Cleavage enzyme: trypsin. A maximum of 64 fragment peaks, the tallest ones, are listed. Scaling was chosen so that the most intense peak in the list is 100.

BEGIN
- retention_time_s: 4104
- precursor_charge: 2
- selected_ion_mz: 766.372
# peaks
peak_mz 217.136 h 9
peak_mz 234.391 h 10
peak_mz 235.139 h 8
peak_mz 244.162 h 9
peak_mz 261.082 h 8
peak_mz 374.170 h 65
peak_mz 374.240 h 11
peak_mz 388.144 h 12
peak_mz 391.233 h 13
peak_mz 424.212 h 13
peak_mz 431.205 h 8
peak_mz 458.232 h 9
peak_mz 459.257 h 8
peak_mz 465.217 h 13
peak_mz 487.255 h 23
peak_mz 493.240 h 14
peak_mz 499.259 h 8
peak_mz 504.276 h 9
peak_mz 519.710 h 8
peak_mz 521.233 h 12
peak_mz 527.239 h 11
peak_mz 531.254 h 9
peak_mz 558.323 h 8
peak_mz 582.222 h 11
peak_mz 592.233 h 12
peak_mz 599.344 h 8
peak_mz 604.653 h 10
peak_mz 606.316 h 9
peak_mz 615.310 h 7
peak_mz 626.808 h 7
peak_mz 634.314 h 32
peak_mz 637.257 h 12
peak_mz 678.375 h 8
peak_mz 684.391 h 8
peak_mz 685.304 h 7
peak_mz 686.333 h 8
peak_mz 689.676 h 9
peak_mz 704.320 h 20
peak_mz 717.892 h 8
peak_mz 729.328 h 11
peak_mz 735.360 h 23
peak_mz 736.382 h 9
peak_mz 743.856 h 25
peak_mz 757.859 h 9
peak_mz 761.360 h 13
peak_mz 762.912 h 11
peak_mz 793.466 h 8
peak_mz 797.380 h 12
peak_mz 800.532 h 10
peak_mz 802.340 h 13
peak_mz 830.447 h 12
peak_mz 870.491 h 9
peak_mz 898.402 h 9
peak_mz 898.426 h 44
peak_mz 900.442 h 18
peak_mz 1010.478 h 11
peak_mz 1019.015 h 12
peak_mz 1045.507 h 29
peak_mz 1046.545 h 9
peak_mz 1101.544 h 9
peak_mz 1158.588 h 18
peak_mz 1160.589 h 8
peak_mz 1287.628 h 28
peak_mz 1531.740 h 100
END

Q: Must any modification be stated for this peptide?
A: No, nothing to report.

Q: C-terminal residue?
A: Lysine, i.e. K.

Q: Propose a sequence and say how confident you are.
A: IMELFYTEGGFPK
Assignment confidence: very high, 99%

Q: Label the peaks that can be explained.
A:
a2 217.136
y2 244.162
b3 374.170
y3 391.233
a4 459.257
b4 487.255
b5 634.314
y7 735.360
p-17^2+ 757.859
b6 797.380
b7 898.426
y9 1045.507
y10 1158.588
y11 1287.628
p 1531.740

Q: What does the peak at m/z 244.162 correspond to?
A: At m/z 244.162: y2, corresponding to the last 2 residues (PK), charge 1+.

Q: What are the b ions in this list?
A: b3, b4, b5, b6 and b7.